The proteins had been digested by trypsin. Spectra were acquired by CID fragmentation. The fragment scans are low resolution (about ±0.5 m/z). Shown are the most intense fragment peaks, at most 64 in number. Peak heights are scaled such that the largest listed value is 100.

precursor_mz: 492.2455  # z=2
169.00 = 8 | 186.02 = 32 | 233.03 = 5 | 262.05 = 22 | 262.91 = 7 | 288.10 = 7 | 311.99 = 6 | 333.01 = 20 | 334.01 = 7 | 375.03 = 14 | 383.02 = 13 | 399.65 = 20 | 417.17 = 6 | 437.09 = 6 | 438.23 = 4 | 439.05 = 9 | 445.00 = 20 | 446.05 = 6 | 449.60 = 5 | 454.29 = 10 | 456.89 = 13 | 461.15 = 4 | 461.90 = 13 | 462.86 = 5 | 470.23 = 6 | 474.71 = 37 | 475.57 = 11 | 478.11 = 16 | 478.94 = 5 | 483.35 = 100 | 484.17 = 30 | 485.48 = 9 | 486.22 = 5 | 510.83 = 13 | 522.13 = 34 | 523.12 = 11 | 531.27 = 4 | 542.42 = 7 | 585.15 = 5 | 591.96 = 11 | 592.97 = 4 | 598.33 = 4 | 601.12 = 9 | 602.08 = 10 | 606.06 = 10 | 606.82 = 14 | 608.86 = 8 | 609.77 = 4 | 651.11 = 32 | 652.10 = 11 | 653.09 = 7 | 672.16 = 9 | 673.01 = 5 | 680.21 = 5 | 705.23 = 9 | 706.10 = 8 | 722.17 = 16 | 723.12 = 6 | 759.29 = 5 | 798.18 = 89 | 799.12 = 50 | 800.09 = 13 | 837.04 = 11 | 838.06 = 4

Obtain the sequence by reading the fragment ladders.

Precursor neutral mass is 982.476 Da (m/z 492.2455, charge state 2+).

Beginning at water plus a proton (19.018), read the y ions from the C-terminus:
y2 262.05: +243.03 = a gap that fits D + K/Q, or E + N, or G + W, or R + S (order open)
y3 375.03: +112.98 = L/I
y4 522.13: +147.10 = F
y5 651.11: +128.98 = E
y6 798.18: +147.07 = F
Step from the final y ion to the whole peptide (MH+): 185.30 = a gap that fits A + N, or G + K/Q (order open)

b ions read from the N-terminal end; the starting point is a proton (1.007):
b2 186.02: +185.01 = a gap that fits A + N, or G + K/Q (order open)
b3 333.01: +146.99 = F
b4 461.90: +128.89 = E
b6 722.17: +260.27 = a gap that fits E + M, or F + L/I, or L/I + M(+15.99), or P + Y (order open)
b7 837.04: +114.87 = D
Last b ion to whole peptide (MH+, less water): 128.43 = K/Q

The steps fix <gap 185.01>FEFLD(K/Q), where a mass stands for residues that they leave open. L = Leu or Ile.

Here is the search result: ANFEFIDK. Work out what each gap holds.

185.01 = AN (calculated 185.080)
Whole peptide: calculated 982.476 Da, measured 982.476.

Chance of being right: 0.99
Matched peaks:
ion	m/z
y2	262.05
y3	375.03
y4	522.13
y5	651.11
y6	798.18
y6(2+)	399.65
y7(2+)	456.89
b2	186.02
b3	333.01
b4	461.90
b6	722.17
b7	837.04
b2-NH3	169.00
b4-NH3	445.00
b5-NH3	591.96
b6-NH3	705.23
p-H2O(2+)	483.35
b4-NH3 iso1	446.05
b4 iso1	462.86
y4 iso1	523.12
b5-NH3 iso1	592.97
y5 iso1	652.10
b6 iso1	723.12
y6 iso1	799.12
b7 iso1	838.06